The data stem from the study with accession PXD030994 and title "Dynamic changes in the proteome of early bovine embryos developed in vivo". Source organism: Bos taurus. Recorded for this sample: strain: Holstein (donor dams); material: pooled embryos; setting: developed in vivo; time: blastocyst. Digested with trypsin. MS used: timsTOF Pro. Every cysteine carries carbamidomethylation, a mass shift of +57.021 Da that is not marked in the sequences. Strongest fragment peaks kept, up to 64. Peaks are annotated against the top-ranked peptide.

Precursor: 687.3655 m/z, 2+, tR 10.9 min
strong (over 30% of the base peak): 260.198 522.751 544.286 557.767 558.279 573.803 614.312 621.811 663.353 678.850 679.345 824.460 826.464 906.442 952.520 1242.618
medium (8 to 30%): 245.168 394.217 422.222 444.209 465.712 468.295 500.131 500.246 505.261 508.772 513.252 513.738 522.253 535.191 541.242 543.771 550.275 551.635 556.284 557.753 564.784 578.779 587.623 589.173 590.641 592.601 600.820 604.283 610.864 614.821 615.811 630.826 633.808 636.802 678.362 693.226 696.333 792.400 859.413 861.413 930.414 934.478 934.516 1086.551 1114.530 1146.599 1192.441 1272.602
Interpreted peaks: y2 = 260.198 | a4 = 394.217 | b4 = 422.222 | y4 = 468.295 | b9-18^2 = 513.252 | b9-17^2 = 513.738 | b9^2 = 522.253 | b5 = 550.275 | b10^2 = 557.767 | y10^2 = 573.803 | b11^2 = 614.312 | y11-18^2 = 621.811 | y11^2 = 630.826 | b6 = 663.353 | precursor-18^2 = 678.362 | precursor-17^2 = 678.850 | b7 = 792.400 | y7 = 824.460 | b8 = 906.442 | y8-18 = 934.516 | y8 = 952.520 | b10 = 1114.530 | y10 = 1146.599 | y11-18 = 1242.618
Peptide: LNGHQLENHALK
Certainty: 0.99
Modifications: none; Elemental formula: C59H96N20O18; Share of listed intensity explained: 48%; Bond coverage: 10 of 11; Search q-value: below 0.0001; Neutral mass: 1372.716 Da; Residues the ladder does not order: G3-H4